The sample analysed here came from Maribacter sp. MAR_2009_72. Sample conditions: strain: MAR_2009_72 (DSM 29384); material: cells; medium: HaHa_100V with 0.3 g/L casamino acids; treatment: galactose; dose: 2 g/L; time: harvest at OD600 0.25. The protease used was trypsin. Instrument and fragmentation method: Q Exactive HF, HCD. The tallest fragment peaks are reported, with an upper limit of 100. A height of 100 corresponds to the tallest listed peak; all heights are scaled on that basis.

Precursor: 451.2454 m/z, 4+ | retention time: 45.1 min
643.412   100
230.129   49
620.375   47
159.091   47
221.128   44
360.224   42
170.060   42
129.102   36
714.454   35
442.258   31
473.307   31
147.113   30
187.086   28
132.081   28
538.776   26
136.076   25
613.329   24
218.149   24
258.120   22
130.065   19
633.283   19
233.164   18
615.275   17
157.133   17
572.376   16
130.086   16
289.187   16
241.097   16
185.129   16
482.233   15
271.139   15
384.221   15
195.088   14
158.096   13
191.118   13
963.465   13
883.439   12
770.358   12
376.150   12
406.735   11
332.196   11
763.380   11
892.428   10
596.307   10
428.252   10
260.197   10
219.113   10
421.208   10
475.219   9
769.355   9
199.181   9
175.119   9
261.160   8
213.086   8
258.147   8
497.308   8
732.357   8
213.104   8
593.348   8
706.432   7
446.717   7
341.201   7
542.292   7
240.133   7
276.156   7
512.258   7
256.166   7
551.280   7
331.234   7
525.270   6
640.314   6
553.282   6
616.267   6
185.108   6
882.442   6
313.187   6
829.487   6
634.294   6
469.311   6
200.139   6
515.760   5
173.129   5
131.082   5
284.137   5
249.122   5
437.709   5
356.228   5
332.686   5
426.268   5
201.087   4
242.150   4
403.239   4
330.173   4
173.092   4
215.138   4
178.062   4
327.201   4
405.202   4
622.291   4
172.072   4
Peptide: KGELNAILAETEKEEK (probable, 90%)
Mods: none
Monoisotopic mass: 1800.9469 Da
Precursor mass error: +3.1 ppm
Matched intensity: 17%
Bonds covered: 10 of 15
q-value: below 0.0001
Measured neutral mass: 1800.952 Da
Residues the ladder does not order: K1-L4, T11-K13
What each peak is:
* 147.113 = y1
* 276.156 = y2
* 405.202 = y3
* 763.380 = y6
* 892.428 = y7
* 446.717 = y7++
* 963.465 = y8
* 482.233 = y8++
* 538.776 = y9++
* 428.252 = b4
* 542.292 = b5
* 613.329 = b6
* 129.102 = y1-H2O
* 130.086 = y1-NH3
* 258.147 = y2-H2O
* 437.709 = y7-H2O++
* 525.270 = b5-NH3
* 596.307 = b6-NH3
Another precursor seems to contribute: TFAFLEQAHER, 3+, precursor 450.23. Ions: y1 175.119, b2 249.122, y4 512.258, y5 640.314, y6 769.355, y7 882.442